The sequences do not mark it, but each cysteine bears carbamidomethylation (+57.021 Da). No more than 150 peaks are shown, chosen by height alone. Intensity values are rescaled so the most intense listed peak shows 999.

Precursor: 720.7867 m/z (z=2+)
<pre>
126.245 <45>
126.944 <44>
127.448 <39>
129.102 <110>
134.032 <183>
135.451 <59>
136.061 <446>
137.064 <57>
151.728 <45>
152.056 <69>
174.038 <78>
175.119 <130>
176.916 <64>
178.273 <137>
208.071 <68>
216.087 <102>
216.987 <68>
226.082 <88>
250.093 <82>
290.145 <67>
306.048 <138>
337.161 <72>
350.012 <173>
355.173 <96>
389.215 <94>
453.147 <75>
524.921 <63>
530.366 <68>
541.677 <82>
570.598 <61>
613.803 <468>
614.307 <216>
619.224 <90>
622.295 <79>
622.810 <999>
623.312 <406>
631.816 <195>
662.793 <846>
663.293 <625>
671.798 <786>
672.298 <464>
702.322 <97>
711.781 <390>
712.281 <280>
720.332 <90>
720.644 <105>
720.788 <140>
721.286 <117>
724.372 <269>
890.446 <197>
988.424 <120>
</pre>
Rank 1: ERS(ph)PS(ph)PTHVDR
Confidence in the match: 0.98
Could also be: none
Modified residues: phosphorylation on S3 and phosphorylation on S5
Formula: C52H87N19O25P2
Theoretical neutral mass: 1439.5596 Da
Share of listed intensity explained: 34%
Bond coverage: 5 of 10
Precursor neutral mass: 1439.559 Da
Order not fixed by the main ion series: E1-S3, P4-S5, P6-H8
Matched peaks: 175.119: y1, 290.145: y2, 355.173: b3-H3PO4, 389.215: y3, 453.147: b3, 619.224: b5-H3PO4, 671.798: parent-H3PO4++, 672.298: parent-H3PO4++ isotope, 711.781: parent-H2O++, 712.281: parent-H2O++ isotope, 720.788: parent++, 721.286: parent++ isotope, 724.372: y6, 890.446: y8-H3PO4, 988.424: y8

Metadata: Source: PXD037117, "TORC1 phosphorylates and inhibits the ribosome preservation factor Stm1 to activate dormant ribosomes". The study covers Saccharomyces cerevisiae and Homo sapiens. Experimental condition: extract: phosphopeptides (Fe(III)-IMAC enrichment). What were the spectra measured on? Orbitrap Fusion Lumos.